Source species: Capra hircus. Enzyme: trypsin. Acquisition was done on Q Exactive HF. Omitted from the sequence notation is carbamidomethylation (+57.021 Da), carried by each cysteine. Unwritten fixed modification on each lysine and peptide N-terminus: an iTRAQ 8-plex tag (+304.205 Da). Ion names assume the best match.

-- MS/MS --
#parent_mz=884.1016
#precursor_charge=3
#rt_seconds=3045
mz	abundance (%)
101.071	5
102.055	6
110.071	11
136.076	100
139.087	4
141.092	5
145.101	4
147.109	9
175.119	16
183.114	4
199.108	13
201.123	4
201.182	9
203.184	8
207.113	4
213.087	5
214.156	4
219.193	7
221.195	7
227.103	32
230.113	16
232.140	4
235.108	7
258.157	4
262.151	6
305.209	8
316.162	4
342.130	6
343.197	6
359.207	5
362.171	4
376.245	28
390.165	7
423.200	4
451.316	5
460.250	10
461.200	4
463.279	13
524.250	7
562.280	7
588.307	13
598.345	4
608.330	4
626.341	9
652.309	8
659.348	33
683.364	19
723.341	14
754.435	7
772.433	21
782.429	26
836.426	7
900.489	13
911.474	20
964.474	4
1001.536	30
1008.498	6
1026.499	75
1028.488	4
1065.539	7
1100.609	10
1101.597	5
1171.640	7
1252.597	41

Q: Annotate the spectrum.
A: [(101.071, "immonium Q"), (102.055, "immonium E"), (136.076, "immonium Y"), (175.119, "y1"), (183.114, "int VT-H2O"), (199.108, "int PE-CO"), (201.123, "int VT"), (207.113, "int YA-CO"), (213.087, "int DP"), (227.103, "int PE"), (230.113, "int TQ"), (235.108, "int YA"), (258.157, "y2-CH4SO"), (305.209, "intact tag"), (342.130, "int EDP"), (343.197, "int TQL"), (362.171, "y6(2+)"), (376.245, "b1"), (390.165, "int PEY"), (423.200, "y3"), (460.250, "y4-CH4SO"), (461.200, "int PEYA"), (463.279, "b2"), (524.250, "y4"), (588.307, "y5-CH4SO"), (598.345, "a3"), (608.330, "b3-H2O"), (626.341, "b3"), (652.309, "y5"), (659.348, "y6-CH4SO"), (683.364, "b4"), (723.341, "y6"), (754.435, "a5"), (772.433, "y7-CH4SO"), (782.429, "b5"), (836.426, "y7"), (900.489, "y8-CH4SO"), (911.474, "b6"), (964.474, "y8"), (1001.536, "y9-CH4SO"), (1008.498, "b7-H2O"), (1026.499, "b7"), (1065.539, "y9"), (1171.640, "y11-CH4SO"), (1252.597, "b9")]

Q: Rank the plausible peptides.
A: ASYGVEDPEYAVTQLAQTTM(+15.99)R
ID confidence: 0.99
Other contenders: none